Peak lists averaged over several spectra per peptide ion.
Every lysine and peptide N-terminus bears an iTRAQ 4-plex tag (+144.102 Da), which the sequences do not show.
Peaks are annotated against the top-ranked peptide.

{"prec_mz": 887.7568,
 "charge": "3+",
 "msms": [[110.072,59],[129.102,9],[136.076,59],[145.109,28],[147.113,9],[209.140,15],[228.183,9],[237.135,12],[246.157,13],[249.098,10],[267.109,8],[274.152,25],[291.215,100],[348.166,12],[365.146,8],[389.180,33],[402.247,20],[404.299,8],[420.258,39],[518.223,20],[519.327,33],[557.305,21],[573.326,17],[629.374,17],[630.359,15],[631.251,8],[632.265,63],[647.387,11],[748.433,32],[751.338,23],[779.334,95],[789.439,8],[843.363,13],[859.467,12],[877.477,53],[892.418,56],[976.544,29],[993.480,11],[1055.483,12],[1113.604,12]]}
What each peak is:
mz,ion
110.072,Imm-H
136.076,Imm-Y
145.109,cleaved tag
209.140,int. HV-CO
237.135,int. HV
246.157,a1
249.098,int. EH-H2O
267.109,int. EH
274.152,b1
291.215,y1
365.146,int. YSN
389.180,b2
402.247,y2-H2O
420.258,y2
518.223,b3
519.327,y3
557.305,y8++
629.374,y4-H2O
630.359,y4-NH3
632.265,b4
647.387,y4
748.433,y5
751.338,a5
779.334,b5
843.363,b12++
859.467,y6-H2O
877.477,y6
892.418,b6
976.544,y7
1055.483,b7
1113.604,y8
Peptide: EDENFIYSNYEHVETQVEK, 0.99
From protein: Inositol-3-phosphate synthase 1 (INO1, Q8I3Y8); Residues: 35-53

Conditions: The sample was obtained from Plasmodium falciparum. Which fragmentation method? HCD.